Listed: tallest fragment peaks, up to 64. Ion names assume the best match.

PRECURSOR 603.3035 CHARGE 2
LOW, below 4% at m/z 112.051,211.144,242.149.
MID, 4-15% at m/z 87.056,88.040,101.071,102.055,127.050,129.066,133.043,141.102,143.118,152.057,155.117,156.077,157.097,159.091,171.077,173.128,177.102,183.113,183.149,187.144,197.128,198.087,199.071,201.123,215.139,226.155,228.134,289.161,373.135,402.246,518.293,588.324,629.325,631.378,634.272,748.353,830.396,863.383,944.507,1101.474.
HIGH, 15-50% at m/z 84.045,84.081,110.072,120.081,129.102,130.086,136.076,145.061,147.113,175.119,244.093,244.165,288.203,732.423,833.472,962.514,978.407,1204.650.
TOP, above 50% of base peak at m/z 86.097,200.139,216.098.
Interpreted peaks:
175.119 → y1
288.203 → y2
518.293 → y4
631.378 → y5
732.423 → y6
833.472 → y7
962.514 → y8
244.093 → b2
373.135 → b3
944.507 → y8-H2O
145.061 → a1
216.098 → a2
84.045 → imm E-H2O
86.097 → imm L/I
88.040 → imm D
102.055 → imm E
Plausible peptides:
1) (cam)-DAETTLTELR (prob. 55%)
2) D(cam)AETTLTELR (prob. 10%)
3) something unlisted (prob. 35%)

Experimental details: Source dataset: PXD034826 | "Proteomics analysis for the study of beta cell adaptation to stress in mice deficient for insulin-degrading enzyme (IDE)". Sample: Mus musculus. Islets (~100 per mouse) lysed in RIPA, ethanol-precipitated, reduced/alkylated (TCEP/CAA), trypsin digested; nanoLC on 50 cm C18 column, 180 min gradient, Q Exactive Plus, top-10 data-dependent HCD, triplicate injections. The sample: strain: NOD; material: pancreatic islets. Enzyme: trypsin. Where isotope peaks gave a fragment's charge, it was converted to its singly charged m/z.